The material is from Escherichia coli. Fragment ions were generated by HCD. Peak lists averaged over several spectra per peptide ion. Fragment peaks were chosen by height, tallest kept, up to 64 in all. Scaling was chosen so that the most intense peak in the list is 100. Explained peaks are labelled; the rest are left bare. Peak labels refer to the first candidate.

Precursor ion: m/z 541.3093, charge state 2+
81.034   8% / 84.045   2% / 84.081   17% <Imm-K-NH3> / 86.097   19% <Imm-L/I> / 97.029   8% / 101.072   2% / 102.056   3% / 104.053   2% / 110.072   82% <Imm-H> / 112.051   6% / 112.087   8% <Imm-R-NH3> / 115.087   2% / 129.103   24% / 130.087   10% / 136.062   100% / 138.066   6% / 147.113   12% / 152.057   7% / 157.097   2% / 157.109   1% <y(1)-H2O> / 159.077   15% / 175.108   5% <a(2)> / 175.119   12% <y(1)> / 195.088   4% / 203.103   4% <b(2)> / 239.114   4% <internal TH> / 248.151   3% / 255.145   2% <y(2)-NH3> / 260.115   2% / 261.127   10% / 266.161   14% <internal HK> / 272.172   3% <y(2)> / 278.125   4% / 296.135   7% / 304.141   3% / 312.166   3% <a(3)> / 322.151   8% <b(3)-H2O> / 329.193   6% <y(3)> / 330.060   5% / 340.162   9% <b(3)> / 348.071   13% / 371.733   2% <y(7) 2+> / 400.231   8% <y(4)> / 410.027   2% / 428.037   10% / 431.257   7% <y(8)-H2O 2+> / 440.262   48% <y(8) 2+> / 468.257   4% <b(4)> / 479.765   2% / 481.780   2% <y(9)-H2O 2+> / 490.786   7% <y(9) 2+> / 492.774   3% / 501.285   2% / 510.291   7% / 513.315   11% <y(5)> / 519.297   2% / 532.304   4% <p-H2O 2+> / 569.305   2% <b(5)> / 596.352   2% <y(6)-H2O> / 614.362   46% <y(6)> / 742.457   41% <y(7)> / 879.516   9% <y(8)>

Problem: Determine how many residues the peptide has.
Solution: Its length is 10 residues.

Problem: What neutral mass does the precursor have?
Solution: 1080.604 Da, where the mass equals 2 times (m/z − 1.00728).

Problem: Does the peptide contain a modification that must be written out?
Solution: No reportable modification.

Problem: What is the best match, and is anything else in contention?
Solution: TTHKTLAGPR
Certainty: very strong